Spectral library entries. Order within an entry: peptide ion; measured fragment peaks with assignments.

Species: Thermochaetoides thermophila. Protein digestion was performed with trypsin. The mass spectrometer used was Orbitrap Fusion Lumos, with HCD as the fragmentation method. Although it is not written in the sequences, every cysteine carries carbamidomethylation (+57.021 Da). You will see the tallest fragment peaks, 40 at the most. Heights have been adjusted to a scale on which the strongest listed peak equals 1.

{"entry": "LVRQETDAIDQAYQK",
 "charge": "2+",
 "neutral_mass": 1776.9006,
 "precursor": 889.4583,
 "peak_list": [[1503.741, 0.239, "b13"], [1475.745, 0.167, "a13"], [1340.682, 0.345, "b12"], [1312.684, 0.173, "a12"], [1269.644, 0.185, "b11"], [1141.584, 0.678, "b10"], [1026.557, 0.247, "b9"], [913.473, 0.240, "b8"], [871.459, 0.392], [842.436, 0.346, "b7"], [776.383, 0.143], [648.325, 0.564], [647.322, 0.325], [646.310, 0.772], [645.306, 0.404], [644.302, 0.131], [637.330, 0.138, "y5"], [628.299, 0.523], [627.296, 0.329], [618.314, 0.191], [560.291, 0.167], [533.226, 0.275], [532.223, 0.263], [531.221, 0.130], [499.254, 0.191], [498.253, 0.130], [438.234, 0.216, "y3"], [404.165, 0.343], [403.161, 0.268], [374.211, 0.198], [373.207, 0.125], [355.198, 0.356], [329.182, 0.294], [275.171, 0.139, "y2"], [274.118, 0.238], [258.145, 0.210, "y2-NH3"], [257.160, 0.135, "y2-H2O"], [244.165, 1.000], [242.150, 0.532], [226.155, 0.178]]}
Assignment confidence: very strong, 99%